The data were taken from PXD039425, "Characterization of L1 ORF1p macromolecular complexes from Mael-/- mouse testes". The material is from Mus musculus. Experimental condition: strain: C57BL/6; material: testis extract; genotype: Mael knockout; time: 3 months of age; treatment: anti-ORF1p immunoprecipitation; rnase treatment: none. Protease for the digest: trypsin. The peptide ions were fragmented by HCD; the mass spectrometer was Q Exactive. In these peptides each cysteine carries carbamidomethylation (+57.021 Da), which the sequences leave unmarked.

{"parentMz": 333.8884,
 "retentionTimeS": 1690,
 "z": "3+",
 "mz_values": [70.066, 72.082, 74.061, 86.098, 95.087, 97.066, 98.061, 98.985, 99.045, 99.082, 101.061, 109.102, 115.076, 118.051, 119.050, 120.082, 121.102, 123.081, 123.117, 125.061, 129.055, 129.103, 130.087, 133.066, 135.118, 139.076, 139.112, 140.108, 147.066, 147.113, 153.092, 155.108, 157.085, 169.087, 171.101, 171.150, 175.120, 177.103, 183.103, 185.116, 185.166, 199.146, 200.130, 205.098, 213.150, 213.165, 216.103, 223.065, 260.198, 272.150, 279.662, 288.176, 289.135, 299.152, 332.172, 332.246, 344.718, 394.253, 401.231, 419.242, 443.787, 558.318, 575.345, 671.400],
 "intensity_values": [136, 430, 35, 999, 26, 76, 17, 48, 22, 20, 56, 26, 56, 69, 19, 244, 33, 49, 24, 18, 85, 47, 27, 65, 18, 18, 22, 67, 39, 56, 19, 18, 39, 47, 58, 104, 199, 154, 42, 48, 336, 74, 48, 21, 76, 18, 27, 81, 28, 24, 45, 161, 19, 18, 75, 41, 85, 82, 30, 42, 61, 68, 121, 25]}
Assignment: LVVLPFRR (confidence 99%)
Modifications: none
Calculated monoisotopic mass: 998.6389 Da
Precursor mass error: +4.4 ppm
Explained intensity: 62%
Backbone bonds with an ion: 5 of 7
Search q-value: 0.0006
Protein match: Cleavage and polyadenylation specificity factor subunit 1 (Cpsf1, Q9EPU4)
Protein positions: 159-166
Organism: Mus musculus
Measured neutral mass: 998.643 Da
Residues the ladder does not order: P5-R7
Matched peaks:
| m/z | ion |
|---|---|
| 70.066 | Imm-P |
| 72.082 | Imm-V |
| 86.098 | Imm-L/I |
| 120.082 | Imm-F |
| 171.150 | int. VV-CO |
| 175.120 | y1 |
| 185.166 | a2 |
| 199.146 | int. VV |
| 279.662 | y4-NH3++ |
| 288.176 | y4++ |
| 344.718 | y5++ |
| 394.253 | y6++ |
| 401.231 | int. PFR |
| 443.787 | y7++ |
| 558.318 | y4-NH3 |
| 575.345 | y4 |
| 671.400 | y5-NH3 |